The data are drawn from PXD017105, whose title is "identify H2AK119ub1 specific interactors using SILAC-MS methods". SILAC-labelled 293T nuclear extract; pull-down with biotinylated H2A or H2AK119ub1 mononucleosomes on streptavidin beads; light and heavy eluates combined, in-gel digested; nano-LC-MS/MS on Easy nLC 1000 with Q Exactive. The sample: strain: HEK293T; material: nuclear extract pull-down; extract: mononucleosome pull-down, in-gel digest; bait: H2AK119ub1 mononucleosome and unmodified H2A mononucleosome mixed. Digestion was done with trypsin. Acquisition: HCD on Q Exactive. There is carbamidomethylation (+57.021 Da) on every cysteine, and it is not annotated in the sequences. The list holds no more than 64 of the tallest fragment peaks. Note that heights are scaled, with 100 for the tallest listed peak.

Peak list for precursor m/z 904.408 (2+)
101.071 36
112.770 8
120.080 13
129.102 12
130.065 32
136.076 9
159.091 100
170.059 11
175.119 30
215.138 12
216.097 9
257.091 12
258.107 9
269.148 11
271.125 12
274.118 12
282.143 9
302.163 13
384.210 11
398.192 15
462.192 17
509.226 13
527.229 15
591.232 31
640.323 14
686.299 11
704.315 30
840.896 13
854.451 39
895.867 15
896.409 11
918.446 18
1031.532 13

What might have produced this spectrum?
WSQEDMLTLLECM[+15.9949]K[+8.0142]
Assignment confidence: confident, 99%

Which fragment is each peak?
Imm-Q 101.071; Imm-W 159.091; b2 274.118; y2 302.163; y3-CH4SO 398.192; y3 462.192; y4 591.232; y5-CH4SO 640.323; y5-H2O 686.299; y5 704.315; y7-CH4SO 854.451; y7 918.446; y8 1031.532

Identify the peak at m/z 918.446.
m/z 918.446, ion y7, the last 7 residues (TLLECMK), charge 1+.